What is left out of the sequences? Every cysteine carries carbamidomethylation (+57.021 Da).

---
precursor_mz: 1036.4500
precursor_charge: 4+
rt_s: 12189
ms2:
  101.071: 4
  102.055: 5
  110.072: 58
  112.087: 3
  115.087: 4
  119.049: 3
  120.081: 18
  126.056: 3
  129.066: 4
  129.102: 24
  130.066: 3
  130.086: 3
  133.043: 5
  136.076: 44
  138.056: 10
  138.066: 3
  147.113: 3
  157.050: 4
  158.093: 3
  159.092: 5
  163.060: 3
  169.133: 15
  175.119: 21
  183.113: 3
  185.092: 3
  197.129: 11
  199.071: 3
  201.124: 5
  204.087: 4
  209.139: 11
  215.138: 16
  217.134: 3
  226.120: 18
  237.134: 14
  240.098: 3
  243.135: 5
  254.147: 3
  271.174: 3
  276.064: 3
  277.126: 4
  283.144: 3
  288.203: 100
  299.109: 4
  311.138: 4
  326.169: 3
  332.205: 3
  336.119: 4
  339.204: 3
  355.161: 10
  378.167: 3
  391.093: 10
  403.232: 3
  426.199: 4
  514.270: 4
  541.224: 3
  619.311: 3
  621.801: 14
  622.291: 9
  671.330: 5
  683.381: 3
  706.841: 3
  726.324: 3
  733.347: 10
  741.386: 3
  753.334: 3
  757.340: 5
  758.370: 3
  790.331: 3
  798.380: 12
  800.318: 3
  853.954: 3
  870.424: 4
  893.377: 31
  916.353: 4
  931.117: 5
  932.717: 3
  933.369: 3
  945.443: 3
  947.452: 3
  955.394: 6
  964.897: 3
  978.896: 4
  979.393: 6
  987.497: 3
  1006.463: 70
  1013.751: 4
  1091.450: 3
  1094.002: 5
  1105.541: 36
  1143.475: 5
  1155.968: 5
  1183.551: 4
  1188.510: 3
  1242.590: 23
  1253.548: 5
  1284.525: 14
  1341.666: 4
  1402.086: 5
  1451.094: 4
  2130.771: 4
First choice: IECDDKGDGSCDVRYWPQEAGEYAVHVLCNSEDIR (confidence 0.99)
Mods: only the fixed ones
Molecular formula: C173H260N50O63S3
Precursor error: -3.2 ppm
Matched intensity: 69%
Organism: Homo sapiens
Neutral mass: 4141.771 Da
Peaks accounted for:
101.07 → imm. Q
102.06 → imm. E
110.07 → imm. H
112.09 → imm. R-NH3
129.07 → AG internal
133.04 → imm. C(cam)
136.08 → imm. Y
158.09 → y1-NH3
159.09 → imm. W
175.12 → y1
209.14 → VH-CO internal
215.14 → a2
226.12 → PQ internal
237.13 → VH internal
243.14 → b2
271.17 → y2-NH3
276.06 → CD internal
288.20 → y2
355.16 → PQE internal
391.09 → CDD internal
403.23 → y3
426.20 → PQEA internal
514.27 → y4-H2O
619.31 → y5
621.80 → y10²⁺
671.33 → y11²⁺
706.84 → y12²⁺
733.35 → y6
800.32 → b7-H2O
893.38 → y7
931.12 → y23³⁺
933.37 → b8
978.90 → b16²⁺
979.39 → b16²⁺+i
1006.46 → y8
1091.45 → b18²⁺
1094.00 → y19²⁺
1105.54 → y9
1155.97 → b19²⁺
1242.59 → y10
1284.53 → b22²⁺
1341.67 → y11
1451.09 → b25²⁺

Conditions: Organism(s): Homo sapiens. Cells fractionated into secreted, cytoplasmic and nuclear fractions; nuclear proteins digested; data-dependent bottom-up LC-MS/MS on Q Exactive Orbitrap; MaxQuant label-free quantification. Conditions of this sample: material: primary fibroblasts; treatment: untreated control; extract: nuclear protein fraction; method: LC-MS/MS Q Exactive, data-dependent, label-free. Digestion of the proteins employed trypsin. Fragmented by HCD.